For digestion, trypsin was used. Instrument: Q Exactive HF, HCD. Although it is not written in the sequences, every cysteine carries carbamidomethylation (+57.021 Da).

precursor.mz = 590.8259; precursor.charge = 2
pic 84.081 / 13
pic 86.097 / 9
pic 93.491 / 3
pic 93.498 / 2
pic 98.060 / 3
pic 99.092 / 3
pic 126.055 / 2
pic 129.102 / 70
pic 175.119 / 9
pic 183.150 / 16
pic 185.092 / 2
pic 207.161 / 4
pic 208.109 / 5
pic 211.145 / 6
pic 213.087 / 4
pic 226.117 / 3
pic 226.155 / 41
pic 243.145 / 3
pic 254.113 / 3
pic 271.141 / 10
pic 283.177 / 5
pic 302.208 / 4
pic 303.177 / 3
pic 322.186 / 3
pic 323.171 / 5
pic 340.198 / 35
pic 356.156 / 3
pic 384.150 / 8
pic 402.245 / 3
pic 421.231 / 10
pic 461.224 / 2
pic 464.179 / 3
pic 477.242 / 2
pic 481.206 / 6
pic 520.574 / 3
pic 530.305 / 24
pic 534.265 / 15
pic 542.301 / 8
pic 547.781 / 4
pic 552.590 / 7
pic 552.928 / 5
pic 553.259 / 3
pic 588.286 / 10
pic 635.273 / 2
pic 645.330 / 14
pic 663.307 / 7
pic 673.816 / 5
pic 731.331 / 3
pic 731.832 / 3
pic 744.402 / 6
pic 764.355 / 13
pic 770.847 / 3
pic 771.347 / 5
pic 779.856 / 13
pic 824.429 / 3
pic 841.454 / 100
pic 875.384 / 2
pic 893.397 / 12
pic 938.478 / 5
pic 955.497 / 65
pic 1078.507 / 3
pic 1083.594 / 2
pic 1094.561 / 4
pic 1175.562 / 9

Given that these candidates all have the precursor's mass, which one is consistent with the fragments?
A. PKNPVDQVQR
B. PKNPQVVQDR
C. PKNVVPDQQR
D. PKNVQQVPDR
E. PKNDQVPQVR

A, peptide PKNPVDQVQR. Match counts for b and y ions: 14 for A, 9 for B, 9 for C, 8 for D and 9 for E.

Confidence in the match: 99%
Interpreted peaks: 84.081: imm K-17, 175.119: y(1), 226.155: b(2), 243.145: int(KN), 303.177: y(2), 322.186: b(3)-18, 323.171: y(5)^2+, 340.198: b(3), 402.245: y(3), 421.231: y(7)^2+, 530.305: y(4), 542.301: y(9)^2+, 645.330: y(5), 744.402: y(6), 824.429: y(7)-17, 841.454: y(7), 938.478: y(8)-17, 955.497: y(8), 1083.594: y(9)